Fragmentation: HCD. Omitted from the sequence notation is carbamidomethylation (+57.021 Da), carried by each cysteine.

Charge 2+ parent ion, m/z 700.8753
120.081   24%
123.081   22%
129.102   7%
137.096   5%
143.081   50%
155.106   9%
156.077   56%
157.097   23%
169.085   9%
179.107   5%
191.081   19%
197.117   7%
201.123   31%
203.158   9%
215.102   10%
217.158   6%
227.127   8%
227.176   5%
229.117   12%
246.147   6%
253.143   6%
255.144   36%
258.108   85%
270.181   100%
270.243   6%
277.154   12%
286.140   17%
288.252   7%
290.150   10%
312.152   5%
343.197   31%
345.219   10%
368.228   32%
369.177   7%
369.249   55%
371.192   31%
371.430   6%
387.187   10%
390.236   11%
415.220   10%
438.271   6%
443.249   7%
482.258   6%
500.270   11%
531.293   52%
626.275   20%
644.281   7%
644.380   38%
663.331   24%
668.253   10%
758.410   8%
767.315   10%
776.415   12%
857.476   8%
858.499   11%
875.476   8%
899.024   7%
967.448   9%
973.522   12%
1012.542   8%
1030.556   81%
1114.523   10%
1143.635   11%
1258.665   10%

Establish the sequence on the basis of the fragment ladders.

Precursor record: m/z 700.8753 | charge 2+ | neutral mass 1399.736 Da.

Take water plus a proton (19.018) as the start and read the y series from the C-terminus:
y1 156.077: +137.059 = H
y2 255.144: +99.067 = V
y3 368.228: +113.084 = L/I
y4 531.293: +163.065 = Y
y5 644.380: +113.087 = L/I
y7 858.499: +214.119 = a gap, perhaps L/I + T
y8 973.522: +115.023 = D
y9 1030.556: +57.034 = G
y10 1143.635: +113.079 = L/I
y11 1258.665: +115.030 = D
Final y -> MH+: 142.08 = possibly A + A

b series, N-terminal end first, starting from the mass of a proton (1.007):
b ion 143.081: +142.074 = possibly A + A
b ion 258.108: +115.027 = D
b ion 371.192: +113.084 = L/I
b ion 644.281: +273.089 = an unassigned stretch

Given the precursor mass, the b ion at 644.281 and the y ion at 858.499 break bonds that are 101.03 apart: T
Given the precursor mass, the b ion at 644.281 and the y ion at 644.380 break bonds that are 113.09 apart: L/I

From these steps alone: <gap 142.074>DLGDTLLYLVH. L stands for leucine or isoleucine, which have the same mass.

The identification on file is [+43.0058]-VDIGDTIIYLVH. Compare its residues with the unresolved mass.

142.074 Da is [+43.0058]-V, whose residues add up to 142.074.
Calculated mass 1399.735 Da; observed 1399.736 Da.

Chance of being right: 0.99
Interpreted peaks: 258.108 [b2] | 1030.556 [y9] | 156.077 [y1] | 531.293 [y4] | 143.081 [b1] | 644.380 [y5] | 255.144 [y2] | 368.228 [y3] | 343.197 [a3] | 371.192 [b3] | 201.123 [int. DI-CO] | 626.275 [b6-H2O] | 286.140 [int. DIG] | 277.154 [int. IY] | 229.117 [int. DI] | 973.522 [y8] | 858.499 [y7] | 1143.635 [y10] | 390.236 [int. IIY] | 387.187 [int. IGDT] | 1258.665 [y11] | 1012.542 [y9-H2O] | 644.281 [b6] | 443.249 [int. DTII] | 227.176 [int. II]